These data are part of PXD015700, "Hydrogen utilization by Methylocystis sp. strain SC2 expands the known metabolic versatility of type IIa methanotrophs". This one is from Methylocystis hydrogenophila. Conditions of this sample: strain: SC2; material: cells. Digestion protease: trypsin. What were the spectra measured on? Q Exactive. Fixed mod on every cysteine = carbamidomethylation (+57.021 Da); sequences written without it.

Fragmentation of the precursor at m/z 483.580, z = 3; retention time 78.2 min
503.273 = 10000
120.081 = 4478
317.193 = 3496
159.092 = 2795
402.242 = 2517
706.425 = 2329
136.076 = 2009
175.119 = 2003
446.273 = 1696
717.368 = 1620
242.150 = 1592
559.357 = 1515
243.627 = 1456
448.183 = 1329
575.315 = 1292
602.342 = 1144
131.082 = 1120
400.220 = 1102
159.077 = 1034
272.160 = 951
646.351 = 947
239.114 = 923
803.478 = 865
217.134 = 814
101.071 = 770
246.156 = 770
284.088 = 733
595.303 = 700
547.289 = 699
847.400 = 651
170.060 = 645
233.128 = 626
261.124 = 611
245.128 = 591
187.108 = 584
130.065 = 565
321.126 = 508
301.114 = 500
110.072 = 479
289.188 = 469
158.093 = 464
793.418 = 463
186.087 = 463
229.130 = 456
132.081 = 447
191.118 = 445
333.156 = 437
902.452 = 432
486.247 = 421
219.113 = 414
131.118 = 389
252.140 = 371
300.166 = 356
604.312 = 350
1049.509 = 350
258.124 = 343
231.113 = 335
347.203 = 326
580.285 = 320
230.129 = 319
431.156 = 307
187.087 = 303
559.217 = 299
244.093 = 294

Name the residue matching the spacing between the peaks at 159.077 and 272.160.
Subtraction gives 113.083, which matches the residue mass of leucine or isoleucine (L/I) (113.084).

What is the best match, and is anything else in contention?
SALQFGQDVWAAR (very high, 99%)

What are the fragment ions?
175.119,y1
246.156,y2
317.193,y3
503.273,y4
252.140,y4++
602.342,y5
717.368,y6
902.452,y8
1049.509,y9
159.077,b2
272.160,b3
400.220,b4
547.289,b5
604.312,b6
847.400,b8
158.093,y1-NH3
229.130,y2-NH3
300.166,y3-NH3
486.247,y4-NH3
243.627,y4-NH3++
580.285,y10-H2O++
131.082,a2
186.087,int. GQ
230.129,int. WA-CO
242.150,int. LQ
244.093,int. QD
258.124,int. WA
301.114,int. GQD
333.156,int. QFG
448.183,int. FGQD
101.071,immonium Q
120.081,immonium F
159.092,immonium W

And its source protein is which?
Phasin domain-containing protein (EHO51_07930, A0A3G8M3X1, Methylocystis rosea), residues 33 to 45; number of other genes with the same peptide: 1.

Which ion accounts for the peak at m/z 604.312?
The signal at m/z 604.312 is annotated b6: the first 6 residues (SALQFG), charge 1+.

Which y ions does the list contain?
y1, y2, y3, y4, y5, y6, y8 and y9.